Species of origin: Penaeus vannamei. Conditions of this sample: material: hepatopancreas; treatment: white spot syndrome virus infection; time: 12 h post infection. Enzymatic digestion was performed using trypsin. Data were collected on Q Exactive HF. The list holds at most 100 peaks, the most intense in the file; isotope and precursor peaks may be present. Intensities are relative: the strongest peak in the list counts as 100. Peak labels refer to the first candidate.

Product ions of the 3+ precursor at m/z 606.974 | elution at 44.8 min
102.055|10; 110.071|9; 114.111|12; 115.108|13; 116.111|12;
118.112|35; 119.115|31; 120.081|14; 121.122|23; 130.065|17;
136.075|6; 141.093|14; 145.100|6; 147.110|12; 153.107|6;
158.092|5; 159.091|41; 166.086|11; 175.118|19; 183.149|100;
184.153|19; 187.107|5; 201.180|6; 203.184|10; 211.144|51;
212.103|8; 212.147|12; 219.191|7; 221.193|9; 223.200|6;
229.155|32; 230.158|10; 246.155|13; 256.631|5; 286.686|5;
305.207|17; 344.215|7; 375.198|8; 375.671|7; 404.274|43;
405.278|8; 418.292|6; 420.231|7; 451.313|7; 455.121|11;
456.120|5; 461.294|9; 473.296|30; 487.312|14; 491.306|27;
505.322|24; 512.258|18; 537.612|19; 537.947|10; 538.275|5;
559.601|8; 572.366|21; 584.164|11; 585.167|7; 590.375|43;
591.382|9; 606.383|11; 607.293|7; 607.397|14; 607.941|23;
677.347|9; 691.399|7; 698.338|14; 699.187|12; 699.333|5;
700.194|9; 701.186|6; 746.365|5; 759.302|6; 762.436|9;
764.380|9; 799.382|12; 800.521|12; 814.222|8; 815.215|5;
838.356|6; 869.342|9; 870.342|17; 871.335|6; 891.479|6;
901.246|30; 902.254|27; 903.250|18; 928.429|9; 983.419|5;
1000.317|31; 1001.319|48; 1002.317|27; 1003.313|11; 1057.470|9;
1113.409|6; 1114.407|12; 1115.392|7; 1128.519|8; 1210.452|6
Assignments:
- 175.118: y1+ +R
- 246.155: y2+ +A
- 375.198: y3+ +E
- 512.258: y4+ +H
- 256.631: y4++
- 698.338: y5+ +W
- 799.382: y6+ +T
- 928.429: y7+ +E
- 1057.470: y8+ +E
- 1128.519: y9+ +A
- 404.274: b1+ +(+304.21)-V
- 505.322: b2+ +T
- 691.399: b3+ +W
- 762.436: b4+ +A
- 891.479: b5+ +E
- 158.092: y1-NH3+
- 487.312: b2-H2O+
- 102.055: imm. E
- 110.071: imm. H
- 159.091: imm. W
- 114.111: reporter ion
- 115.108: reporter ion
- 116.111: reporter ion
- 118.112: reporter ion
- 119.115: reporter ion
- 121.122: reporter ion
- 405.278: b1+ 13C
Candidate sequences:
- (+304.21)-VTWAEETWHEAR: almost certain
Formula: C75[13C]7H119N22[15N]O24
Matched intensity: 29%
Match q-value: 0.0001
Measured neutral mass: 1817.900 Da
Specificity: one end was not made by the enzyme
Residues the ladder does not order: none